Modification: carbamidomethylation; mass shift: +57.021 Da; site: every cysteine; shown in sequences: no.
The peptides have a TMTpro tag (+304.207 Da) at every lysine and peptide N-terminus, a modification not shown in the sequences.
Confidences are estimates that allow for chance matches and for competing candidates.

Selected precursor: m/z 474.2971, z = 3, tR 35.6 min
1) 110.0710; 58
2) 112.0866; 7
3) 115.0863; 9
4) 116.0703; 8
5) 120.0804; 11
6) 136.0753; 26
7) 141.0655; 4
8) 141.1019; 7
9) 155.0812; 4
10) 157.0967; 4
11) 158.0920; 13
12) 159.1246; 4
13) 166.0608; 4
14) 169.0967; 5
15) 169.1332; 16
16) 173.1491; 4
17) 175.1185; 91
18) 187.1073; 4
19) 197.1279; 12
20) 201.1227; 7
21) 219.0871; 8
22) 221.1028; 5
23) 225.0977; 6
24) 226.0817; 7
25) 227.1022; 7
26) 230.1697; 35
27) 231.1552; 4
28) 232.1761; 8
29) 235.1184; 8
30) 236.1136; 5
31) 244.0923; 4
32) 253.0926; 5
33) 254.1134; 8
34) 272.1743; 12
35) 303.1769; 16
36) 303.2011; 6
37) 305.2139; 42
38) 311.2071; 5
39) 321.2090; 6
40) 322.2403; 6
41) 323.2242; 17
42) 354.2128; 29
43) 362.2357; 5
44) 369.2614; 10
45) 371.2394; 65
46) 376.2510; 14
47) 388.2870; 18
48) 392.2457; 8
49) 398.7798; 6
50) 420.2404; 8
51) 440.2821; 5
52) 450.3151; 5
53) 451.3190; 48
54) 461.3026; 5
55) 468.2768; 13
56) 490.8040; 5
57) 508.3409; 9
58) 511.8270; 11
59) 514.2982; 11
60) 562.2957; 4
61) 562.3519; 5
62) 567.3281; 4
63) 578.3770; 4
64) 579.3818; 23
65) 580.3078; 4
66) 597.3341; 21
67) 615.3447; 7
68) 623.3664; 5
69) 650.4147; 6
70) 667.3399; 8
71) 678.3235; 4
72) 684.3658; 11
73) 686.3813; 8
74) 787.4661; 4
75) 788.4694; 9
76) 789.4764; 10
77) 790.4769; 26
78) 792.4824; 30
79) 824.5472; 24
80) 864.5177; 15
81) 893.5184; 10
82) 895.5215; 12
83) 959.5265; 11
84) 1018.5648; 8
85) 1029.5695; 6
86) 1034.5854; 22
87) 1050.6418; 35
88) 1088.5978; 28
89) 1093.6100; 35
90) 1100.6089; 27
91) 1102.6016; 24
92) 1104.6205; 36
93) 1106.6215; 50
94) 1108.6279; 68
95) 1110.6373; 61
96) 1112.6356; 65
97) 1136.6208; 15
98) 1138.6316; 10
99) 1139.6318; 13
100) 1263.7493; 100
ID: KSPEPVR
Reliability: 0.95
PTMs: only the fixed ones | Chemical formula: C51[13C]14H111N13[15N]4O17 | Bonds covered: 5 of 6 | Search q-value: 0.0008 | Taxon: Mus musculus
Matched peaks: y1 (175.1185) | y3 (371.2394) | y5 (597.3341) | y6 (684.3658) | b1++ (369.2614) | b2 (824.5472) | b3++ (461.3026) | b4 (1050.6418) | y1-NH3 (158.0920) | y3-NH3 (354.2128) | y5-NH3 (580.3078) | y6-NH3 (667.3399) | imm R-NH3 (112.0866) | cleaved tag (305.2139)

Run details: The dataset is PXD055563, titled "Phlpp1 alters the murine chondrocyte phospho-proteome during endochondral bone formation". The specimen is from Mus musculus. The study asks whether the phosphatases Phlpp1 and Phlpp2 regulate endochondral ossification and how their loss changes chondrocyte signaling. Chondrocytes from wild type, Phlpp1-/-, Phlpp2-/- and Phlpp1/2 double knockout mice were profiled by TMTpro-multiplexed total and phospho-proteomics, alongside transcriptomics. Recorded for this sample: material: chondrocytes; extract: total protein (unenriched); fraction: 10. enzyme=trypsin. Measurements were performed with Orbitrap Fusion Lumos as the instrument.